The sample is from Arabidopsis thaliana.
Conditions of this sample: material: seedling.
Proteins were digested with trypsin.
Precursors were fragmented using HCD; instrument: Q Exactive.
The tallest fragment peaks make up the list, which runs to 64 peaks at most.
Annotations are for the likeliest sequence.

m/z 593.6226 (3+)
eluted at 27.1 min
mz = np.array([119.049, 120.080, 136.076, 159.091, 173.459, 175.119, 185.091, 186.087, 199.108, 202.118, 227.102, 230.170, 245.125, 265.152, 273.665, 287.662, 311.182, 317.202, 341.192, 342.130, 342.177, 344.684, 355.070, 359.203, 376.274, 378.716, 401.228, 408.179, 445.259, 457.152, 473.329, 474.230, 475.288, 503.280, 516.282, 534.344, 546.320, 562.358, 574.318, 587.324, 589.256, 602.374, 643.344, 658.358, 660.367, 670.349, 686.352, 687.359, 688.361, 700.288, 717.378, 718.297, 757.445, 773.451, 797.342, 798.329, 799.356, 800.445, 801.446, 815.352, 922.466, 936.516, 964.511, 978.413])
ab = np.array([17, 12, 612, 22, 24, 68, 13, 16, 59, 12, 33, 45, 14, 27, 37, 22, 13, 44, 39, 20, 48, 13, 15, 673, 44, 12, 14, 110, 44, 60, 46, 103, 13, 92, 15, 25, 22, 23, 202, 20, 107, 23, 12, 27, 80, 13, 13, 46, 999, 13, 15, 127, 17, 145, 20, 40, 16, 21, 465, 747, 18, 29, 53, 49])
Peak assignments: 175.119 = y1 | 359.203 = y3 | 474.230 = y4 | 589.256 = y5 | 718.297 = y6 | 815.352 = y7 | 408.179 = y7^2 | 978.413 = y8 | 317.202 = b1 | 503.280 = b2 | 574.318 = b3 | 688.361 = b4 | 801.446 = b5 | 964.511 = b6 | 245.125 = y2-NH3 | 341.192 = y3-H2O | 342.177 = y3-NH3 | 700.288 = y6-H2O | 797.342 = y7-H2O | 798.329 = y7-NH3 | 670.349 = b4-H2O | 475.288 = a2 | 546.320 = a3 | 660.367 = a4 | 773.451 = a5 | 936.516 = a6 | 185.091 = internal PS | 186.087 = internal AN | 199.108 = internal PE-CO | 227.102 = internal PE | 342.130 = internal PED | 136.076 = imm(Y) | 159.091 = imm(W) | 230.170 = tag ion
Best candidate: [TMT6plex]-SWANLYPEDDPSR
Estimated confidence: 0.99
Modifications: a TMT 6/10/11-plex tag on the N-terminus; Bonds covered: 11 of 12; Neutral mass: 1777.846 Da; Order not fixed by the main ion series: P11-S12